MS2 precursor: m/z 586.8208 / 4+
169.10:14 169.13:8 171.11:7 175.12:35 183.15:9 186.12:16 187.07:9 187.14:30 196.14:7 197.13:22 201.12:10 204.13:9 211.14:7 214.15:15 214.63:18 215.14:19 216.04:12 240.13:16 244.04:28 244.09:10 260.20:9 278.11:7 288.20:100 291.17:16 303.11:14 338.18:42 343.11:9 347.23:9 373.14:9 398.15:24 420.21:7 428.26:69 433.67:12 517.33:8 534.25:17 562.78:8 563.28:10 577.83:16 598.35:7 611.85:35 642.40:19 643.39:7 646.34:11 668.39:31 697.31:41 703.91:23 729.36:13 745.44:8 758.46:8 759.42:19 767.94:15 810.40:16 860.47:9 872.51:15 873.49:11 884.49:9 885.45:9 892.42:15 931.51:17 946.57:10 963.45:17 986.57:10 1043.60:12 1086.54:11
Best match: ASAK(+57.02)AQELRPLLAQIYNESGK (unlikely) or (+57.02)-ASAKAQELRPLLAQIYNESGK (unlikely)
Positional isomers that this scan does not fully resolve.
Neutral mass: 2343.254 Da
Interpreted peaks, taking the likeliest candidate:
ion	m/z
y2-H2O	186.12
y2	204.13
y3	291.17
y4	420.21
y5	534.25
b11 2+	611.85
b12 2+	668.39
y6	697.31
b13 2+	703.91
b14-NH3 2+	759.42
b14 2+	767.94
y7	810.40

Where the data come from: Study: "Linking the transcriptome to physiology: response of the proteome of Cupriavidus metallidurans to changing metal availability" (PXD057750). Source organism: Cupriavidus metallidurans CH34. Sample conditions: medium: Tris-buffered mineral salt medium with sodium gluconate. Peptides were generated by digestion with trypsin. Data were collected with HCD fragmentation on Orbitrap Exploris 480.